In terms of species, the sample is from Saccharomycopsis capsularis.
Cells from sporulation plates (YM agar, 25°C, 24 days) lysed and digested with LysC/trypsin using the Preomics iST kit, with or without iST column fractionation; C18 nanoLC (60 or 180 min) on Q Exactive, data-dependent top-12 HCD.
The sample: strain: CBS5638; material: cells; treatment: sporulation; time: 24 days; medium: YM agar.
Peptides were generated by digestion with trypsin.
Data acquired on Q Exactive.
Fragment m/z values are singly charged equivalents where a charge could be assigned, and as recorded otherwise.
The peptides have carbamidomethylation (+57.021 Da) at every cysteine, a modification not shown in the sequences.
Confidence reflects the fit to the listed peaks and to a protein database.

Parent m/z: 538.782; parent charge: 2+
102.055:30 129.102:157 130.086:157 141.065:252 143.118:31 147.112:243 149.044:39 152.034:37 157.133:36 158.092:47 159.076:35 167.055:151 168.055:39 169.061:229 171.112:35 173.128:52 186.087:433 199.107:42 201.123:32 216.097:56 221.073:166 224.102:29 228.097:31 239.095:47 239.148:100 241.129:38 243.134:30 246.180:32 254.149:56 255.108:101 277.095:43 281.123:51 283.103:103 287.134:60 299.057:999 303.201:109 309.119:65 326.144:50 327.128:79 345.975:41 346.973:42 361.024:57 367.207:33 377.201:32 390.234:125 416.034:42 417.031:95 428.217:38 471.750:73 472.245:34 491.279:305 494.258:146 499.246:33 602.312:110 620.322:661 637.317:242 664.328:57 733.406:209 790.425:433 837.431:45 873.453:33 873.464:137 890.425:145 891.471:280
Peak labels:
mz,ion
129.102,y1-H2O
130.086,y1-NH3
141.065,internal TG-H2O
143.118,internal GI-CO
147.112,y1
158.092,a2
159.076,internal TG
169.061,b2-NH3
171.112,internal GI
186.087,b2
216.097,internal NT
246.180,y2
287.134,b3
303.201,y3
326.144,b4-H2O
327.128,b4-NH3
367.207,y7++
390.234,y4
494.258,y10-H2O++
602.312,y6-H2O
620.322,y6
733.406,y7
790.425,y8
873.464,y9-H2O
891.471,y9
Interpretation: ANTGIE[Methyl]SSGVK
How sure: long shot, 30%
Also possible: none found
Observed mass: 1075.549 Da